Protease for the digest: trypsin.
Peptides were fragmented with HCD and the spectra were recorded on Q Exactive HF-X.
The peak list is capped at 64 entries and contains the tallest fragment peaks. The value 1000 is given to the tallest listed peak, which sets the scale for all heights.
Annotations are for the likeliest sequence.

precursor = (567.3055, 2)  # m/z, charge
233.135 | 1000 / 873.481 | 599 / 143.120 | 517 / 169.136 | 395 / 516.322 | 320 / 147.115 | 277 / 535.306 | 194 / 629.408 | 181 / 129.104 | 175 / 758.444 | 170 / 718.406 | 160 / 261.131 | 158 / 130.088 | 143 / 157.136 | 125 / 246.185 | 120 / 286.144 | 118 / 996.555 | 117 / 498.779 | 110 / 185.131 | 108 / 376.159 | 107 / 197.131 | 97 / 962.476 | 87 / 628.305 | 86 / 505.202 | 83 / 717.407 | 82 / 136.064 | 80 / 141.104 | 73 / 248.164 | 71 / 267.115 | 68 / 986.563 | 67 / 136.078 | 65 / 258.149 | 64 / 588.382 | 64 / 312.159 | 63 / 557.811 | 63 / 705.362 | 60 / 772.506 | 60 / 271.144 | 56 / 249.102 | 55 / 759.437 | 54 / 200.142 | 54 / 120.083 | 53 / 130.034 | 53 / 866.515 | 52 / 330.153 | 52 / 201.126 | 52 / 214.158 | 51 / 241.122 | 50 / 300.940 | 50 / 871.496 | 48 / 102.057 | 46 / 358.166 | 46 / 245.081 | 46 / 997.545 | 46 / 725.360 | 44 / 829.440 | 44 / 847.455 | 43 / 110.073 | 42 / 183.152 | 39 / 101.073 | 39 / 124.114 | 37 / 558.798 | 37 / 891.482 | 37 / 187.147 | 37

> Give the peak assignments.
immonium E 102.057, y1-H2O 129.104, y1-NH3 130.088, y1 147.115, b2-CH4SO 197.131, a2 233.135, internal DE 245.081, y2 246.185, b2 261.131, internal GNV 271.144, b3-CH4SO 312.159, internal IDE 358.166, b3 376.159, b4 505.202, y5 516.322, precursor-CH4SO²⁺ 535.306, precursor-NH3²⁺ 558.798, y6 629.408, b7-CH4SO 725.360, y8 873.481, y9 986.563

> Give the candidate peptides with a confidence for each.
M(+15.99)IDEIGNVVK
Est. probability: 0.99

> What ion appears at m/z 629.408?
That's y6 at m/z 629.408, in other words the last 6 residues (IGNVVK), charge 1+.

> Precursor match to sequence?
Theoretical m/z = 567.2972, thus error = +14.7 ppm.

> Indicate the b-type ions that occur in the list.
b2, b3 and b4.

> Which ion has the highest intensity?
The peak at m/z 233.135 is assigned to a2, which represents the first 2 residues (MI), charge 1+, minus CO.